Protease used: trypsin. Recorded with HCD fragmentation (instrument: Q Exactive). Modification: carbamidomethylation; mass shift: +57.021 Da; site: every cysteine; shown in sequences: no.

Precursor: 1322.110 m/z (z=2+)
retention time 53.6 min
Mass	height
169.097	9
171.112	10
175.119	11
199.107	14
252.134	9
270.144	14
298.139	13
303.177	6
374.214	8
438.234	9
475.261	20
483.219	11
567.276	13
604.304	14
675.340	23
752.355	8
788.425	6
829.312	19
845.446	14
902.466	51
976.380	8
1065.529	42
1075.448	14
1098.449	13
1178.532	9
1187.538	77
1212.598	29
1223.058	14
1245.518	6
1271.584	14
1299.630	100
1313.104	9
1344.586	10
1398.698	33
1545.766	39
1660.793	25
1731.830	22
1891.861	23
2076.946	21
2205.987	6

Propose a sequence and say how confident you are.
TPAPAEGQCADFVSFYGGLAETAQR, probability 99%

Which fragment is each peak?
169.097	PA internal
171.112	a2
175.119	y1
199.107	b2
252.134	b3-H2O
270.144	b3
298.139	PAE internal
303.177	y2
374.214	y3
438.234	b5
475.261	y4
483.219	PAEGQ internal
567.276	b6
604.304	y5
675.340	y6
752.355	b8
788.425	y7
845.446	y8
902.466	y9
1065.529	y10
1098.449	b11
1178.532	y22-H2O²⁺
1187.538	y22²⁺
1212.598	y11
1223.058	y23²⁺
1245.518	b12
1271.584	y24²⁺
1299.630	y12
1313.104	prec-H2O²⁺
1344.586	b13
1398.698	y13
1545.766	y14
1660.793	y15
1731.830	y16
1891.861	y17
2076.946	y19
2205.987	y20

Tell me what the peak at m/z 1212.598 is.
m/z 1212.598 is identified as y11, representing the last 11 residues (FYGGLAETAQR), charge 1+.

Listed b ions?
b2, b3, b5, b6, b8, b11, b12 and b13.